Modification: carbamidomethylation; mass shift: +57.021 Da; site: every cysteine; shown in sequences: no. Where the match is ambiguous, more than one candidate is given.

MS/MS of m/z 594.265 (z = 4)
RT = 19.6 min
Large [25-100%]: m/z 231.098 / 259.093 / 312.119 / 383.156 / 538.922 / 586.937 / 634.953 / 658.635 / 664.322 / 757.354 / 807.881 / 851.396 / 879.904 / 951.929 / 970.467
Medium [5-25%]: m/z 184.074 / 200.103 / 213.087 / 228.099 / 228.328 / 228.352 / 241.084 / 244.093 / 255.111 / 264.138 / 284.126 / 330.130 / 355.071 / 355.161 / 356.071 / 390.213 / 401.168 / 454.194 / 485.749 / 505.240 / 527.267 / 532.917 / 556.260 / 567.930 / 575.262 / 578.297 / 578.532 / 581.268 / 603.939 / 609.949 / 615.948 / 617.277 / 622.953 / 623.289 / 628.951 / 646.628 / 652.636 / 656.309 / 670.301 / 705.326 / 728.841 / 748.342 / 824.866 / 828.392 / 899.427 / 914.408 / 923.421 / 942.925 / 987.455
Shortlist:
- EEAAAGSGSTGEGDGKAAATEHSQR	0.90
Modifications: none; Elemental formula: C92H148N32O42; Monoisotopic mass: 2373.0429 Da; Share of listed intensity explained: 76%; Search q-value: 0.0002
What each peak is:
mz,ion
200.103,internal AAG
231.098,a2
241.084,b2-H2O
244.093,internal GEG
259.093,b2
264.138,y4²⁺
312.119,b3-H2O
330.130,b3
383.156,b4-H2O
390.213,y3
401.168,b4
454.194,b5-H2O
505.240,y15³⁺
527.267,y4
538.922,y16³⁺
567.930,y17³⁺
578.297,y11²⁺
586.937,y18³⁺
615.948,y19³⁺
634.953,y20³⁺
656.309,y5
658.635,y21³⁺
664.322,y13²⁺
728.841,y14²⁺
748.342,y15-H2O²⁺
757.354,y6
807.881,y16²⁺
828.392,y7
851.396,y17²⁺
879.904,y18²⁺
899.427,y8
914.408,y19-H2O²⁺
923.421,y19²⁺
942.925,y20-H2O²⁺
951.929,y20²⁺
970.467,y9
987.455,y21²⁺

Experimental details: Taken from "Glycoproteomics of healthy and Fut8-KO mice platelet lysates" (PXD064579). Biological source: Mus musculus. The study checks by N-glycoproteomics whether knocking out Fut8, the enzyme that adds core fucose, removes core fucosylation from mouse platelet proteins. Platelet lysates from healthy wild-type mice (n = 3) and Fut8 knockout mice (n = 3) were compared. Recorded for this sample: material: platelet lysate; extract: HILIC glycopeptide enrichment of tryptic peptides. Proteins were digested with trypsin. Instrument used: Orbitrap Exploris 480. Fragmentation used: HCD.